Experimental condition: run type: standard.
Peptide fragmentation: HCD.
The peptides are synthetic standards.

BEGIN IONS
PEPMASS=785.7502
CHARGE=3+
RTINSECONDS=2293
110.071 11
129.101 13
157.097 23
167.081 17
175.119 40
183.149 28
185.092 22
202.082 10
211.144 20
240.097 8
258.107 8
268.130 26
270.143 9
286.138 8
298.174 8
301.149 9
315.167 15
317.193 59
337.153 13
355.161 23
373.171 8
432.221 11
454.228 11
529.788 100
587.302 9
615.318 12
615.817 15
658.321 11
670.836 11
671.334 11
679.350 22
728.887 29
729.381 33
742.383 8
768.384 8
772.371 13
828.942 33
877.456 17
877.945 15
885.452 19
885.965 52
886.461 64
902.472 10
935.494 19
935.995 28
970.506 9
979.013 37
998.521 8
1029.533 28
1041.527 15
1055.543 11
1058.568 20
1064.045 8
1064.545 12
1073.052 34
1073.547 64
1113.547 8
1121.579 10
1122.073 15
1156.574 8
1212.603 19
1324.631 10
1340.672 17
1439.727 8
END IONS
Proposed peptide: LPSTSVNSLVQGNGVLNSRDAAR [0.99]
Chemical formula: C97H167N33O35
Error: -0.6 ppm
Explained intensity: 85%
Cleavages seen: 16 of 22
Peak labels: int(GV-CO) 129.101 | int(GV) 157.097 | int(PS-H2O) 167.081 | y1 175.119 | a2 183.149 | int(PS) 185.092 | int(NS) 202.082 | b2 211.144 | int(DAA) 258.107 | int(PST-H2O) 268.130 | int(PST) 286.138 | b3 298.174 | int(SVN) 301.149 | int(NSL) 315.167 | y3 317.193 | int(PSTS) 373.171 | y4 432.221 | y10++ 529.788 | y12++ 615.318 | y12++ 13C 615.817 | y6-NH3 658.321 | y13-NH3++ 670.836 | y13-NH3++ 13C 671.334 | y13++ 679.350 | y14++ 728.887 | b8-H2O 768.384 | y7-NH3 772.371 | y16++ 828.942 | y17-NH3++ 877.456 | y8-NH3 885.452 | y17++ 885.965 | y17++ 13C 886.461 | y8 902.472 | y18++ 935.494 | y18++ 13C 935.995 | y19-NH3++ 970.506 | y19++ 979.013 | y20++ 1029.533 | b21++ 1055.543 | y10 1058.568 | y21-H2O++ 1064.045 | y21-NH3++ 1064.545 | y21++ 1073.052 | y21++ 13C 1073.547 | y22++ 1121.579 | y22++ 13C 1122.073 | y12-NH3 1212.603 | y13-NH3 1340.672 | y14-NH3 1439.727